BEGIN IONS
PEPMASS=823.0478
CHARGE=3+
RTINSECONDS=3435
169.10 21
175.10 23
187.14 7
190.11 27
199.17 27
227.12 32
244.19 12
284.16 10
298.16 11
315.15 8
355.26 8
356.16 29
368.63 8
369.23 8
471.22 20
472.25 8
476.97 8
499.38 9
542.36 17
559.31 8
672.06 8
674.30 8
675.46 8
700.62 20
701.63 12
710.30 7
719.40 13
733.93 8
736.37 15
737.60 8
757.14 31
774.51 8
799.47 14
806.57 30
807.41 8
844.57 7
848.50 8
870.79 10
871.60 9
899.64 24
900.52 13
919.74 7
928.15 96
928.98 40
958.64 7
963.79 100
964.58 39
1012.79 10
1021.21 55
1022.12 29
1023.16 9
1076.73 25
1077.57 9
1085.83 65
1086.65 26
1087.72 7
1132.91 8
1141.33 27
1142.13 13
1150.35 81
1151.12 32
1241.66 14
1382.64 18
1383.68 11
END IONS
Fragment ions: 175.10 = y1; 736.37 = y6; 368.63 = y6++; 672.06 = y11++; 700.62 = y12++; 757.14 = y13++; 806.57 = y14++; 870.79 = y15++; 899.64 = y16++; 928.15 = y17++; 963.79 = y18++; 1021.21 = y19++; 1085.83 = y20++; 1150.35 = y21++; 799.47 = y22+++; 169.10 = b2; 298.16 = b3; 542.36 = b5; 719.40 = y6-NH3; 848.50 = y7-NH3; 1382.64 = y12-NH3; 1076.73 = y20-H2O++; 710.30 = b8-NH3; 1383.68 = y12-NH3 iso1
Top candidate: APEEDAGGEVLGGSFWEAGNYRR [firm]
Modifications: none; Molecular formula: C107H155N31O37; Monoisotopic mass: 2466.1200 Da; Bond coverage: 14 of 22; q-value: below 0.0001; From protein: Protein kinase C and casein kinase II substrate protein 3 (Pacsin3, Q99JB8); Organism: Mus musculus

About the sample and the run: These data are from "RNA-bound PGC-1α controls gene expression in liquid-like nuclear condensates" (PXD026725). organism=Mus musculus. Protease used: trypsin. Expect fragment mass errors of up to 0.5 m/z.